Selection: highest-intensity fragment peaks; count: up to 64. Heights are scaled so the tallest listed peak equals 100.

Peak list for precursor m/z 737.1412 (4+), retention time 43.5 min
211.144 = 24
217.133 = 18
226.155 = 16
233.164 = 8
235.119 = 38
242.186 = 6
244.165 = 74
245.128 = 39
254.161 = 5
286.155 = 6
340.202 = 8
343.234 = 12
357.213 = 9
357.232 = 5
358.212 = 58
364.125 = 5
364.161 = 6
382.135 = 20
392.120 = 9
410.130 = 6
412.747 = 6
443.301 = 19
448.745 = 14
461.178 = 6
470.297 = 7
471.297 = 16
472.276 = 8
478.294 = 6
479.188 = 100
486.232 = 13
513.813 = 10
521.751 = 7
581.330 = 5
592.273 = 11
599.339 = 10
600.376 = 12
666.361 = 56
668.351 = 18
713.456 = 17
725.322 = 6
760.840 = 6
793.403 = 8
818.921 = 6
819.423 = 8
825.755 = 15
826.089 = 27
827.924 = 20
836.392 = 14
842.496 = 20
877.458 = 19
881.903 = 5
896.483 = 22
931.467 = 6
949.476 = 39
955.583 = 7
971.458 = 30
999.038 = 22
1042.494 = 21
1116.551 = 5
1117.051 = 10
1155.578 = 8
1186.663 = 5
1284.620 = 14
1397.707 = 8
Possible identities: {"LPFIPHEDPRIWDSTDALELKEVPK": 0.99}
Modifications: none
Precursor mass error: +0.8 ppm
Bonds covered: 13 of 24
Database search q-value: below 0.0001
Source protein: Dihydrolipoyl dehydrogenase (lpdA, B6ELF5)
Protein positions: 152-176
Measured neutral mass: 2944.536 Da
Fragment ions:
- b2, 211.144
- int PF-CO, 217.133
- y2-H2O, 226.155
- int PH, 235.119
- int LK, 242.186
- y2, 244.165
- int PF, 245.128
- int PR, 254.161
- b3-H2O, 340.202
- y3, 343.234
- int KEV, 357.213
- y6(2+), 357.232
- b3, 358.212
- int HED-H2O, 364.125
- int PHE, 364.161
- int HED, 382.135
- y7-H2O(2+), 412.747
- a4, 443.301
- int LKEV, 470.297
- b4, 471.297
- y4, 472.276
- y8(2+), 478.294
- int PHED, 479.188
- y9(2+), 513.813
- y5, 600.376
- y17(3+), 666.361
- int PRIWD, 668.351
- y6, 713.456
- y20(3+), 793.403
- y21(3+), 825.755
- y21(3+) iso1, 826.089
- y7, 842.496
- b8-H2O, 931.467
- b8, 949.476
- y8, 955.583
- y17(2+), 999.038
- b19(2+), 1117.051

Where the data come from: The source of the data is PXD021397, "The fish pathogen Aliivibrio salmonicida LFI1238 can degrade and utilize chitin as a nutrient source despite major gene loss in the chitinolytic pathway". The biological material was derived from Aliivibrio salmonicida LFI1238. Digest: trypsin. MS instrument: Q Exactive | fragmentation: HCD.